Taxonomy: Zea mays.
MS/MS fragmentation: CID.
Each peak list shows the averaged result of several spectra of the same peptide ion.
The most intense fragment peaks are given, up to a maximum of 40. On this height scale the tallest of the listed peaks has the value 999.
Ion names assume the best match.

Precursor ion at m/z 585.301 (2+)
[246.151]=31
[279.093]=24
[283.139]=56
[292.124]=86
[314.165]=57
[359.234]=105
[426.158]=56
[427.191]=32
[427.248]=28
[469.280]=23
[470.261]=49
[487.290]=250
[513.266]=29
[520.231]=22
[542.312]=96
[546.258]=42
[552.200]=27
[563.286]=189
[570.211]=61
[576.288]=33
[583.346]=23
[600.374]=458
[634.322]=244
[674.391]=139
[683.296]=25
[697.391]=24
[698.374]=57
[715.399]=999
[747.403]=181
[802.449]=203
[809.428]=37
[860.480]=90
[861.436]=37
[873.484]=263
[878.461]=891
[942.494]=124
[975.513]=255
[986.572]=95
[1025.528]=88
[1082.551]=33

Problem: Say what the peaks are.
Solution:
246.151 y2
359.234 y3
487.290 y4
600.374 y5
715.399 y6
878.461 y7
1025.528 y8
513.266 y8 2+
1082.551 y9
292.124 b3
570.211 b5
683.296 b6
469.280 y4-H2O
470.261 y4-NH3
583.346 y5-NH3
697.391 y6-H2O
698.374 y6-NH3
861.436 y7-NH3
552.200 b5-H2O
576.288 precursor-H2O 2+
279.093 internal-YD
426.158 internal-FYD
520.231 internal-YDLQ

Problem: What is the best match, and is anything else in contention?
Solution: SGFYDLQLAR [very strong, 99%]

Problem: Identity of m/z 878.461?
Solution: At m/z 878.461 the ion is y7, which denotes the last 7 residues (YDLQLAR), charge 1+.

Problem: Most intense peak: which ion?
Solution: m/z 715.399 is y6: the last 6 residues (DLQLAR), charge 1+.

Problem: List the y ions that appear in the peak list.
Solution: y2, y3, y4, y5, y6, y7, y8 and y9.

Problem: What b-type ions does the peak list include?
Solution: b3, b5 and b6.